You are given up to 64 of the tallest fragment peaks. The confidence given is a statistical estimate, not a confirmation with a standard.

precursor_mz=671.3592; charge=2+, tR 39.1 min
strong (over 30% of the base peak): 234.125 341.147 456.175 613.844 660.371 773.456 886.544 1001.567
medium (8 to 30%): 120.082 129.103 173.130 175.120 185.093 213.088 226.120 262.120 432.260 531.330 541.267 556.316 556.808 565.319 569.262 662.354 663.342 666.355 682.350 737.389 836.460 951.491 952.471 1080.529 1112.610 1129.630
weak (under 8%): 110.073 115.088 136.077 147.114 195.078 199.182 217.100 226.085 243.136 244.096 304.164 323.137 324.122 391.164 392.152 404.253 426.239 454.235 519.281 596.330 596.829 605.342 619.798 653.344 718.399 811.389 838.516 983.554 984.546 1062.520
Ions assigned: 613.844: y10²⁺; 773.456: y6; 1001.567: y8; 456.175: b4; 886.544: y7; 660.371: y5; 341.147: b3; 556.808: y9-NH3²⁺; 1129.630: y9; 185.093: a2; 569.262: b5; 531.330: y4; 175.120: y1; 662.354: p-H2O²⁺; 226.120: internal PQ; 213.088: b2; 432.260: y3; 565.319: y9²⁺; 541.267: a5; 682.350: b6; 1112.610: y9-NH3; 556.316: y9-H2O²⁺; 304.164: y2; 244.096: internal QD; 811.389: b7; 323.137: b3-H2O; 984.546: y8-NH3; 454.235: internal PQDI; 983.554: y8-H2O; 324.122: b3-NH3; 195.078: b2-H2O; 243.136: internal LE
First choice: DPQDILEVKER (near certain)
Modified residues: none; Formula: C57H96N16O21; Precursor mass error: +7.6 ppm; Bond coverage: 10 of 10; Organism: Homo sapiens; Order not fixed by the main ion series: none

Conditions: The sample was taken from Homo sapiens. The protease here was trypsin. Method used for fragmentation: HCD.